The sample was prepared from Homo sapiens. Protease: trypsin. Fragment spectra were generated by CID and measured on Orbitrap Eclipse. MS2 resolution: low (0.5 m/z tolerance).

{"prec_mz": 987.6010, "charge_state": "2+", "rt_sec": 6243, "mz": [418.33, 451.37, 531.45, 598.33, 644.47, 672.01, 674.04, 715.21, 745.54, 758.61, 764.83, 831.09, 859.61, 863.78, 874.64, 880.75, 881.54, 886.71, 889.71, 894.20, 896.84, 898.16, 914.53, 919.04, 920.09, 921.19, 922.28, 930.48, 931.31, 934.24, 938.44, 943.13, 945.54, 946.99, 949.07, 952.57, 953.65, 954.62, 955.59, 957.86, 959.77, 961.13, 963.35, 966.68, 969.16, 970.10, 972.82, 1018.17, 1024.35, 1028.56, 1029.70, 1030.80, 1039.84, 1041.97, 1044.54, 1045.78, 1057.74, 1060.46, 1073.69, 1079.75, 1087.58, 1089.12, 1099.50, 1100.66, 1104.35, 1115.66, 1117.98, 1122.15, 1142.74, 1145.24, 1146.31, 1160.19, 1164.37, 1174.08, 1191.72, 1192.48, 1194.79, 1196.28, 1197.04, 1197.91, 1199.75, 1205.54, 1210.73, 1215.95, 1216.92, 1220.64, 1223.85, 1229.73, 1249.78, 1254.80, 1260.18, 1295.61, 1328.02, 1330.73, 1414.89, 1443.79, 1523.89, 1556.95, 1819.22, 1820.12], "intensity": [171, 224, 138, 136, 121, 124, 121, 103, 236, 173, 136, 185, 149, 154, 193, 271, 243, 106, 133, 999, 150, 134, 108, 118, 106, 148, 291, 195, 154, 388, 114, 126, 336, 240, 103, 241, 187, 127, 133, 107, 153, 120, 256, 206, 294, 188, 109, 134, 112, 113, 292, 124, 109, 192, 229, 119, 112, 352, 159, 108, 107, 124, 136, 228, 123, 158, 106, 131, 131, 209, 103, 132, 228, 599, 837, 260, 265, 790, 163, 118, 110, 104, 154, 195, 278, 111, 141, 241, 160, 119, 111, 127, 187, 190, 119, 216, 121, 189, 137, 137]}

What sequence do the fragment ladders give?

The precursor sits at m/z 987.6010 with charge 2+, so the neutral mass is 1973.187 Da.

Take water plus a proton (19.018) as the start and read the y series from the C-terminus:
y1 451.37: +432.35 = K(+304.21)
y2 598.33: +146.96 = F
y3 745.54: +147.21 = F
y4 874.64: +129.10 = E
y5 945.54: +70.90 = A
y6 1044.54: +99.00 = V
y7 1115.66: +71.12 = A
y9 1330.73: +215.07 = possibly N + T, or Q + S (order not shown)
y10 1443.79: +113.06 = L/I
y11 1556.95: +113.16 = L/I
Spacing between the final y ion and MH+: 417.24 = L/I with the terminal +304.21

b series, N-terminal residue first, counted from a proton (1.007):
b1 418.33: +417.32 = L/I with the terminal +304.21
b2 531.45: +113.12 = L/I
b3 644.47: +113.02 = L/I
b4 758.61: +114.14 = N
b5 859.61: +101.00 = T
b7 1029.70: +170.09 = possibly A + V, or G + L/I (order not shown)
b8 1100.66: +70.96 = A
b9 1229.73: +129.07 = E
b11 1523.89: +294.16 = possibly F + F, or F + M(+15.99), or M + Y, or M(+15.99) + M(+15.99) (order not shown)
Gap between the last b ion and the whole peptide (MH+, less water): 432.29 = K(+304.21)

Peptide matched to the spectrum: (tmtpro)-IILNTAVAEFFK(tmtpro), computed mass 1973.185 Da. Telling L from I takes more than these masses.

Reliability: 0.99
Fragment ions: b(1)+ = 418.33, y(1)+ = 451.37, b(2)+ = 531.45, y(2)+ = 598.33, b(3)+ = 644.47, y(3)+ = 745.54, b(4)+ = 758.61, b(5)+ = 859.61, y(4)+ = 874.64, y(5)+ = 945.54, b(7)+ = 1029.70, b(7)+ 13C = 1030.80, y(6)+ = 1044.54, b(8)+ = 1100.66, y(7)+ = 1115.66, b(9)+ = 1229.73, y(9)+ = 1330.73, y(10)+ = 1443.79, b(11)+ = 1523.89, y(11)+ = 1556.95